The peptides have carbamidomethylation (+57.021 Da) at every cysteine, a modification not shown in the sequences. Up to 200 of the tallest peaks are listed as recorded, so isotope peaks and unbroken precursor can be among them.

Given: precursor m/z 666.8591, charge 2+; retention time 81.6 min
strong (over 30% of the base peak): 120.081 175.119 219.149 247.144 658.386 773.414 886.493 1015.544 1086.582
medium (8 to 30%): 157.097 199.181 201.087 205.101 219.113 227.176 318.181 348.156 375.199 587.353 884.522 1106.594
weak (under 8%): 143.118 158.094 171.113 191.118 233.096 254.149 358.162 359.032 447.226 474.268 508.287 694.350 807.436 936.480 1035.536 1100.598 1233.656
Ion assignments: 175.119 y1+; 375.199 y3+; 474.268 y4+; 587.353 y5+; 658.386 y6+; 773.414 y7+; 886.493 y8+; 1015.544 y9+; 1086.582 y10+; 1233.656 y11+; 247.144 b2+; 318.181 b3+; 447.226 b4+; 158.094 y1-NH3+; 219.149 a2+; 143.118 int(VA-CO); 171.113 int(VA); 191.118 int(FA-CO); 201.087 int(AE); 219.113 int(FA); 348.156 int(FAE); 358.162 int(EID); 120.081 immonium F
Candidate: VFAEIDALVAER
Probability: 99%
PTMs: none
Molecular formula: C60H97N15O19
Theoretical neutral mass: 1331.7085 Da
Precursor mass error: -3.7 ppm
Share of listed intensity explained: 80%
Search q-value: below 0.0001
Likely interfering peptide: LLAVELGEYGIR [z=2] - 227.176 b2+; 508.287 y4+; 694.350 y6+; 807.436 y7+; 936.480 y8+; 1106.594 y10+

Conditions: The sample was obtained from Microbacterium sp. The peptides result from digestion with trypsin. MS/MS acquired on Q Exactive HF.